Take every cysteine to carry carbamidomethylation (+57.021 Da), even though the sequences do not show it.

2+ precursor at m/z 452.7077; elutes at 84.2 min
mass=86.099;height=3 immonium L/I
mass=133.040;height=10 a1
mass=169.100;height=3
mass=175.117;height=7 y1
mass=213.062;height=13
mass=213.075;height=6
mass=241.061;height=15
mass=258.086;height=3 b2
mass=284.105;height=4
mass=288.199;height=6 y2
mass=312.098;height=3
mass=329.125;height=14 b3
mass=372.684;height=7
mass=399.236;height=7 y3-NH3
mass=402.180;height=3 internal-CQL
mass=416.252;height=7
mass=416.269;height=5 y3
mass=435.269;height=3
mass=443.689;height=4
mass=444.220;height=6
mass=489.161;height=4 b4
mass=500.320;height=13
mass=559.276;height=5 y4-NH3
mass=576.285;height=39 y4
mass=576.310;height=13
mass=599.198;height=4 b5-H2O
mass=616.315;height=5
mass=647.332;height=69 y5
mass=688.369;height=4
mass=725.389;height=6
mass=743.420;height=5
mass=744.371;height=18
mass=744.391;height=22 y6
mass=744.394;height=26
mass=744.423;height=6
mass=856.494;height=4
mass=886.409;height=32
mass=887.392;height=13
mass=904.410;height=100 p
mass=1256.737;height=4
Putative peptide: CPACQLR (prob. 99%)
Mods: only the fixed ones; Formula: C35H61N13O11S2; Calculated monoisotopic mass: 903.4055 Da; Precursor mass error: -5.1 ppm; Matched intensity: 58%; Backbone bonds with an ion: 6 of 6; Protein match: 7-cyano-7-deazaguanine synthase (queC, O25356); Position in protein: 208-214; Observed mass: 903.401 Da; Residues the ladder does not order: none

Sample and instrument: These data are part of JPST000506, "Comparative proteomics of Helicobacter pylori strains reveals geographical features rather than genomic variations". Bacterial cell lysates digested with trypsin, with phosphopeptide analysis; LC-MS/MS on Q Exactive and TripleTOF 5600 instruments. The sample: organism: Helicobacter pylori. Cleavage enzyme: trypsin.